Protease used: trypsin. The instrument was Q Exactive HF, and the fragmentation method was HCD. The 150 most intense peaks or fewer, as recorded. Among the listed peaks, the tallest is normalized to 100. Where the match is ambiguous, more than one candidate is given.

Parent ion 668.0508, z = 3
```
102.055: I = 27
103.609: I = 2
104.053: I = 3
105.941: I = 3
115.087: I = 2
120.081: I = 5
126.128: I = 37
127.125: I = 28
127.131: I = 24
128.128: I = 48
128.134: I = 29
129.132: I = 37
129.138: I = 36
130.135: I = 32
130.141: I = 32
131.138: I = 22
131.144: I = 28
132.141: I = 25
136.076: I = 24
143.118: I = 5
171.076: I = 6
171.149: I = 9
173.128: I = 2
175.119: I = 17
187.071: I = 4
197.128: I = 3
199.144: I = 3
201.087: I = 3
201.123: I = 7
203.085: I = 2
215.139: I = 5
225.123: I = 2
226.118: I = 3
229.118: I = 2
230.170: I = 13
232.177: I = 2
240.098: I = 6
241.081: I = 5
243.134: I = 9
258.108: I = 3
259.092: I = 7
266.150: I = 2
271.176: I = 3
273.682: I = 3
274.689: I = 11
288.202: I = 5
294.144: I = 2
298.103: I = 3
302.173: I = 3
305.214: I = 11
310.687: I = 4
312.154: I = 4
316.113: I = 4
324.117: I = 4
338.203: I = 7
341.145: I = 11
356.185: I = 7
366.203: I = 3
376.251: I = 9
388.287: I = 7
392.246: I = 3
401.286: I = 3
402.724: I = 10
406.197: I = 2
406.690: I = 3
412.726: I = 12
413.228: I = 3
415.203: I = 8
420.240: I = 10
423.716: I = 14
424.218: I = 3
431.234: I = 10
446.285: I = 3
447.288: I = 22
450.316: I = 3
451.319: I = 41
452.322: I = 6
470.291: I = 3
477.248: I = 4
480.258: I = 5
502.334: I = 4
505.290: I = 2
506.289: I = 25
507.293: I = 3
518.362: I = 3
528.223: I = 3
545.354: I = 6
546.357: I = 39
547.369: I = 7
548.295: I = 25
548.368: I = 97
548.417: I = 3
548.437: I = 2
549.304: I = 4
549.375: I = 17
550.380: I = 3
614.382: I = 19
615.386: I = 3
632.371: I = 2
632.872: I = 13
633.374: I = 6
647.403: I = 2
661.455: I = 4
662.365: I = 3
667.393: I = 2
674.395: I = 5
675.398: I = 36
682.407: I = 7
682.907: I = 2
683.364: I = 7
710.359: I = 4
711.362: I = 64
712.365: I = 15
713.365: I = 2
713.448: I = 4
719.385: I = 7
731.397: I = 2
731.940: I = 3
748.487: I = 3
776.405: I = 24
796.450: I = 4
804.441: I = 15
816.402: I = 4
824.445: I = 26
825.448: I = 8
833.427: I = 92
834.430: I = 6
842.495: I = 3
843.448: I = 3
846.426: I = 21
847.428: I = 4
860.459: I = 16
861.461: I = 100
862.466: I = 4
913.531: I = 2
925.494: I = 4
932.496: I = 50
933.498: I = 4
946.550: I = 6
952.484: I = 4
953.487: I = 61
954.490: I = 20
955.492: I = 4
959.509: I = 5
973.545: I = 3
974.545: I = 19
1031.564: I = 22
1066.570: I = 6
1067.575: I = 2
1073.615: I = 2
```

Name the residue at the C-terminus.
The residue is lysine (K).

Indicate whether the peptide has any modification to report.
Yes, list a TMTpro tag on the N-terminus and a TMTpro tag on K12.

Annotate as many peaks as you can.
451.319 is y1, 548.368 is y2, 274.689 is y2++, 661.455 is y3, 748.487 is y4, 420.240 is b1, 548.295 is b2, 711.362 is b3, 824.445 is b4, 953.487 is b5, 1066.570 is b6, 392.246 is a1, 683.364 is a3, 796.450 is a4, 925.494 is a5, 406.197 is int YLE, 102.055 is E immonium, 136.076 is Y immonium, 305.214 is whole tag, 126.128 is tag reporter, 127.125 is tag reporter, 127.131 is tag reporter, 128.128 is tag reporter, 128.134 is tag reporter, 129.132 is tag reporter, 129.138 is tag reporter, 130.135 is tag reporter, 130.141 is tag reporter, 131.138 is tag reporter, 131.144 is tag reporter, 132.141 is tag reporter, 452.322 is y1 isotope, 712.365 is b3 isotope, 713.365 is b3 2nd isotope, 825.448 is b4 isotope, 954.490 is b5 isotope, 955.492 is b5 2nd isotope, 1067.575 is b6 isotope

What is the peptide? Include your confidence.
#1 (+304.21)-DQYLEISTSLPK(+304.21) (0.99)

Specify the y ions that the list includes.
y1, y2, y3 and y4.